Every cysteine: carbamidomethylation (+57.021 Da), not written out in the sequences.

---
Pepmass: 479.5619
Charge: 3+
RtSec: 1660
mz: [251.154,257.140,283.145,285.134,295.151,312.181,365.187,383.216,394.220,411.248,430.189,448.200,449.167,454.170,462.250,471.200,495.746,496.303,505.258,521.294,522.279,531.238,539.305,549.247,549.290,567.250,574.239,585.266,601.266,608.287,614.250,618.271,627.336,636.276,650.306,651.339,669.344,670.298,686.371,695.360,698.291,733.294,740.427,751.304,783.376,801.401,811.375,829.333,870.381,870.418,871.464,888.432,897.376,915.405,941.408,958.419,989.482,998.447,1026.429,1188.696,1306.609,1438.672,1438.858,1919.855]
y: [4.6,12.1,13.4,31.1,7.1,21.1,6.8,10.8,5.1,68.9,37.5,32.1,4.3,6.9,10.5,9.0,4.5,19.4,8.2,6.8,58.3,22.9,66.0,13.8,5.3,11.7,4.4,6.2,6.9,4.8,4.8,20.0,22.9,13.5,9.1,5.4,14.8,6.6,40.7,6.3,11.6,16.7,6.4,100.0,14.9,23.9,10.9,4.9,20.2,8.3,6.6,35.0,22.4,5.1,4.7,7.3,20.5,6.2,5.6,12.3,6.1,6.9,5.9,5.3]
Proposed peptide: HFYTSDFQVHR 0.99
Share of listed intensity explained: 69%
Bonds covered: 9 of 10
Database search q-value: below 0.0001
Residues the ladder does not order: H10-R11
Peak identities: 312.18 (y2), 411.25 (y3), 539.31 (y4), 686.37 (y5), 801.40 (y6), 888.43 (y7), 989.48 (y8), 650.31 (y10++), 285.13 (b2), 448.20 (b3), 549.25 (b4), 636.28 (b5), 751.30 (b6), 1026.43 (b8), 295.15 (y2-NH3), 394.22 (y3-NH3), 521.29 (y4-H2O), 522.28 (y4-NH3), 669.34 (y5-NH3), 783.38 (y6-H2O), 870.42 (y7-H2O), 430.19 (b3-H2O), 531.24 (b4-H2O), 618.27 (b5-H2O), 733.29 (b6-H2O), 257.14 (a2), 608.29 (a5)

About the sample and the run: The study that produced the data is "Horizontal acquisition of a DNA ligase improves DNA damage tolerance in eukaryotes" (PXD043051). Biological source: Adineta vaga. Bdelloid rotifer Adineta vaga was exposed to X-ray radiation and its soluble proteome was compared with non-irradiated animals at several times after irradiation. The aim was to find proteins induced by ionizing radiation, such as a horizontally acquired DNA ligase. Conditions of this sample: material: whole animal soluble protein extract. Proteins were subjected to digestion with trypsin. The peptides were measured on timsTOF Pro.